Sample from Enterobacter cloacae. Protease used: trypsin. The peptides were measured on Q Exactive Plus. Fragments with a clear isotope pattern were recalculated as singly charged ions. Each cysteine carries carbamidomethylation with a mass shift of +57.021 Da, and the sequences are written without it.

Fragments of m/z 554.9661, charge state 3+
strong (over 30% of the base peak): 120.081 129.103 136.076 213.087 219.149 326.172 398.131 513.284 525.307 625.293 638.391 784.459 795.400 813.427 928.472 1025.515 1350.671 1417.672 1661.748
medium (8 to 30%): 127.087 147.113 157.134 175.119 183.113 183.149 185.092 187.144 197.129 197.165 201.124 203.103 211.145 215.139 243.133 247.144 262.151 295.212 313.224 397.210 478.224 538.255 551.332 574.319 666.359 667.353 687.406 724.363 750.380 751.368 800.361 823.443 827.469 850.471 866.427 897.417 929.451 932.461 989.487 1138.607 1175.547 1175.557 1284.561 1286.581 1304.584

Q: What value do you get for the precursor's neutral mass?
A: Take the m/z, subtract 1.00728, multiply what remains by 3, and you get 1661.876 Da.

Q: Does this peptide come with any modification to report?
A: No, there is none to report.

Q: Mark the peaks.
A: 120.08 Imm-F | 129.10 y1-H2O | 147.11 y1 | 183.11 b2-NH3 | 197.13 b4-NH3^2+ | 295.21 b3-H2O | 313.22 b3 | 326.17 int. IPD | 397.21 int. AIPD | 525.31 b5 | 538.26 int. PDLPD | 551.33 y4 | 638.39 b6 | 666.36 y5 | 750.38 b13-NH3^2+ | 813.43 y6 | 850.47 b8 | 1025.52 y8 | 1138.61 y9 | 1350.67 y11

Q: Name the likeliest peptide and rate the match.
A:
#1 KAIPDLPDFDTFRK (99%)